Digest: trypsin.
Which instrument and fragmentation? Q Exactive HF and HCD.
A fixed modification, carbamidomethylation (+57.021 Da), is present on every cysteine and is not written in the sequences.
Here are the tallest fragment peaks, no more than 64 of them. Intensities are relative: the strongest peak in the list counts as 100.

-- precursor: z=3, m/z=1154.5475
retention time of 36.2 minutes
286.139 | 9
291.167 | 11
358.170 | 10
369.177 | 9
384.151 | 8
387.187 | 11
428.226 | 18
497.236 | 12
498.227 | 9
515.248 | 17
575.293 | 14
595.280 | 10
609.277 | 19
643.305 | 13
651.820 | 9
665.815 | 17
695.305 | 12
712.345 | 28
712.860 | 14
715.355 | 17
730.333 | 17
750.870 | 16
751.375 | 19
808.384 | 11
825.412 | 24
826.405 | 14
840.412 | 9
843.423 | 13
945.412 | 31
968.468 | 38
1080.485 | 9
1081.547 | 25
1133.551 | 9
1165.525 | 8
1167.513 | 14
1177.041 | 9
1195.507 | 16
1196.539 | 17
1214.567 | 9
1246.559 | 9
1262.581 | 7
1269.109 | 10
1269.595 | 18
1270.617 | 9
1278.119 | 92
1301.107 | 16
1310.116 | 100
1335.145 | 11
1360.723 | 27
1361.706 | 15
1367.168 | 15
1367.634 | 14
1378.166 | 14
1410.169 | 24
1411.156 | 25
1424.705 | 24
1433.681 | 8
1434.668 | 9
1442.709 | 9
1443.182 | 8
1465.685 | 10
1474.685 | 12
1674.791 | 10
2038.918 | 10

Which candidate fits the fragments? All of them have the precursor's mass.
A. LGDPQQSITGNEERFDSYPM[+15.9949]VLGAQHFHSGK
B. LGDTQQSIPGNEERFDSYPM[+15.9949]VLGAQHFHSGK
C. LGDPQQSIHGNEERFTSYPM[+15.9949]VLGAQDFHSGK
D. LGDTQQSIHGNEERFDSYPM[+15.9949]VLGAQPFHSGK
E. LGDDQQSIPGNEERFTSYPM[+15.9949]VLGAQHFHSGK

Option B. Matched b and y fragment ions: 11 for A, 18 for B, 5 for C, 12 for D and 11 for E.

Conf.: 99%
Fragment ions:
- y3+, 291.167
- y4+, 428.226
- y5+, 575.293
- y6+, 712.345
- y7+, 840.412
- y9+, 968.468
- y10+, 1081.547
- y13+, 1424.705
- y13++, 712.860
- y15+, 1674.791
- y23++, 1310.116
- y25++, 1410.169
- b3+, 286.139
- b4+, 387.187
- b5+, 515.248
- b6+, 643.305
- b7+, 730.333
- b8+, 843.423
- y20-NH3++, 1167.513
- y23-H2O++, 1301.107
- y25-CH4SO++, 1378.166
- y26-NH3++, 1465.685
- b4-H2O+, 369.177
- b5-H2O+, 497.236
- b5-NH3+, 498.227
- b8-H2O+, 825.412
- b8-NH3+, 826.405
- int TQQ, 358.170